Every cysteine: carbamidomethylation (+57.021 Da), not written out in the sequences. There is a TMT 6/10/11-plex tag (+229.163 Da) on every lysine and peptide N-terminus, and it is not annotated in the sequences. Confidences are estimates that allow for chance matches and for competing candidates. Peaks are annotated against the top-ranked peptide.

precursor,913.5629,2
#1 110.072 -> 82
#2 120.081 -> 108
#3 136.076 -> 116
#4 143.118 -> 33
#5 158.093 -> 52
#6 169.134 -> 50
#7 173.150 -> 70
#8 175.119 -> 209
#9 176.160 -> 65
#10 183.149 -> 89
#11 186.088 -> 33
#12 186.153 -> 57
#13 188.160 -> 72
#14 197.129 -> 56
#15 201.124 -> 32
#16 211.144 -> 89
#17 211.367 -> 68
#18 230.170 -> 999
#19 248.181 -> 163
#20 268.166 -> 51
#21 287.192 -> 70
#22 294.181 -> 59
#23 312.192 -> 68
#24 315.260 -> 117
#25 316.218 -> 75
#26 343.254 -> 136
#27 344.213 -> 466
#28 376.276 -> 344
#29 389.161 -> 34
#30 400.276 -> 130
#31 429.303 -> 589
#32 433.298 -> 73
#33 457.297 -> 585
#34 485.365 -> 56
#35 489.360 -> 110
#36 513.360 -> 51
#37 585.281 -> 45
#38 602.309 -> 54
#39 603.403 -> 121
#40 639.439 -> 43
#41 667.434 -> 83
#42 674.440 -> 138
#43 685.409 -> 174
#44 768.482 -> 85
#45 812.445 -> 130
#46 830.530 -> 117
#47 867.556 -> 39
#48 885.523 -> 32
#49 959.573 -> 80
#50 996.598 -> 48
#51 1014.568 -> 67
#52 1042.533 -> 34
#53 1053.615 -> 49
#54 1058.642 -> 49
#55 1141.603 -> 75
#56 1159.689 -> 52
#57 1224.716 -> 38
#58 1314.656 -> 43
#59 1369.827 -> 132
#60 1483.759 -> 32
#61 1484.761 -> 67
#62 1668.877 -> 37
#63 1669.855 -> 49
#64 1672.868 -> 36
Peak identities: 230.17 -> tag ion, 429.30 -> a3, 457.30 -> b3, 344.21 -> b2, 376.28 -> y1, 674.44 -> y4, 1369.83 -> y11, 603.40 -> y3, 830.53 -> y6, 489.36 -> y2, 211.14 -> int(IP), 183.15 -> int(IP-CO), 768.48 -> b6, 667.43 -> b5, 959.57 -> y7, 316.22 -> a2, 287.19 -> b1, 312.19 -> int(PLT), 294.18 -> int(PLT-H2O), 158.09 -> int(AN-CO), 1159.69 -> y9, 268.17 -> int(GIP), 1058.64 -> y8, 1053.62 -> b9, 996.60 -> b8, 639.44 -> a5, 867.56 -> b7, 186.09 -> int(AN), 201.12 -> int(TV)
Top hit: GGIPLTVEGVANIK 99%
Chemical formula: C77[13C]8H146N18[15N]2O23
Precursor error: +1.8 ppm
Bonds covered: 12 of 13
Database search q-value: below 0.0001
Precursor neutral mass: 1825.111 Da
Residues the ladder does not order: P4-L5
Likely also present: LGIGDVTEPLPVACR/2 at m/z 913.51, with 175.12 -> y1, 400.28 -> b2, 513.36 -> b3, 602.31 -> y5, 685.41 -> b5, 812.45 -> y7, 885.52 -> b7, 1014.57 -> b8, 1042.53 -> y9, 1141.60 -> y10, 1483.76 -> y14

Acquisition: Source organism: Synechococcus elongatus PCC 7942 = FACHB-805. Conditions of this sample: strain: PCC 7942. The protein sample was treated with trypsin for digestion. Spectra were acquired on Q Exactive HF.